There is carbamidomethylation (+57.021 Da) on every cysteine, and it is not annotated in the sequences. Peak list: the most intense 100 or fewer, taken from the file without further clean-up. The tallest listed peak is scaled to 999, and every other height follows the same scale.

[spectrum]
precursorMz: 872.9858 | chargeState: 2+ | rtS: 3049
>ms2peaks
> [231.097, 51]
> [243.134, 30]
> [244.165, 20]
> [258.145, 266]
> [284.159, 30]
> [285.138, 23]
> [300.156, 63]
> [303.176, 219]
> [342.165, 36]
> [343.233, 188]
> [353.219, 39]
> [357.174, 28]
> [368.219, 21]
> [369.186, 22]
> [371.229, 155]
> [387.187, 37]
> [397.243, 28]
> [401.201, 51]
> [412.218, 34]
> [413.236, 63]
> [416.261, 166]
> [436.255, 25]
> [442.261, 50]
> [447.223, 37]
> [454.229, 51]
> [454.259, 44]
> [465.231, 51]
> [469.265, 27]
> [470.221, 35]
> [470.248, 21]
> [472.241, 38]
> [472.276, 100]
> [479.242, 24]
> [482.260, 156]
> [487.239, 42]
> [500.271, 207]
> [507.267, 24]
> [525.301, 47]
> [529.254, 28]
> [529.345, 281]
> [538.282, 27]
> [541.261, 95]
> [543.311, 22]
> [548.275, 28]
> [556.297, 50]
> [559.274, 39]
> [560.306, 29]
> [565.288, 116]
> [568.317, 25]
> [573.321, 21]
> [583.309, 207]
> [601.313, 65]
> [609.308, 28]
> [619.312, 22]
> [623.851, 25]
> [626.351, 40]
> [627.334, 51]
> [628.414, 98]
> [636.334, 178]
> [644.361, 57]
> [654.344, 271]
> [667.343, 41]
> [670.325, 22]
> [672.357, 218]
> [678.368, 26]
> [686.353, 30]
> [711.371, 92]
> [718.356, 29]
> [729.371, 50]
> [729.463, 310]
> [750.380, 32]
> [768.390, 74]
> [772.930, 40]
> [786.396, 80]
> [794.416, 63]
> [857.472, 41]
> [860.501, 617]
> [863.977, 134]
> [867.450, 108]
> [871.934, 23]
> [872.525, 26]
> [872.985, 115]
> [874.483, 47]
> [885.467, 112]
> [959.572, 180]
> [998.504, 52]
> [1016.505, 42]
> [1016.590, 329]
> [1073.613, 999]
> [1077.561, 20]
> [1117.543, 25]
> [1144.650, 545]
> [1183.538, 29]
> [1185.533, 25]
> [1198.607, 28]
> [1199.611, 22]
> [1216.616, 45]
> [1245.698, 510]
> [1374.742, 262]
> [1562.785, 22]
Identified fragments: int ET at 231.097; int LE at 243.134; b3 at 258.145; int GLE at 300.156; y2 at 303.176; a4 at 343.233; b4-H2O at 353.219; b4 at 371.229; int GLET at 401.201; int LGLE at 413.236; y3 at 416.261; a5 at 472.276; b5-H2O at 482.260; b5 at 500.271; y4 at 529.345; a6 at 573.321; b6-H2O at 583.309; b6 at 601.313; y5 at 628.414; a7 at 644.361; b7-H2O at 654.344; b7 at 672.357; b8-H2O at 711.371; b8 at 729.371; y6 at 729.463; b9-H2O at 768.390; y15^2 at 772.930; b9 at 786.396; a10 at 857.472; y7 at 860.501; precursor-H2O^2 at 863.977; b10-H2O at 867.450; precursor^2 at 872.985; b10 at 885.467; y8 at 959.572; b11-H2O at 998.504; b11 at 1016.505; y9 at 1016.590; y10 at 1073.613; b12 at 1117.543; y11 at 1144.650; b13-H2O at 1198.607; b13-H2O+i at 1199.611; b13 at 1216.616; y12 at 1245.698; y13 at 1374.742
Sequences that fit:
1. SLGLETAGGVMTVLIQR | confident, 99%
Formula: C75H133N21O24S; Monoisotopic mass: 1743.9553 Da; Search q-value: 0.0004; Protein's organism: Arabidopsis thaliana; Peptide ends: one end was not made by the enzyme

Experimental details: Sample from Arabidopsis thaliana. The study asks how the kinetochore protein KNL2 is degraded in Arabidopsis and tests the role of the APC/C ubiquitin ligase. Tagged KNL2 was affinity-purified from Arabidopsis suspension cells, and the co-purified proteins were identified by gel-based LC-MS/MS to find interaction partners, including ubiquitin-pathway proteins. Sample details: extract: IgG bead affinity purification, in-gel tryptic digest. Cleaved with trypsin. Instrument | maXis.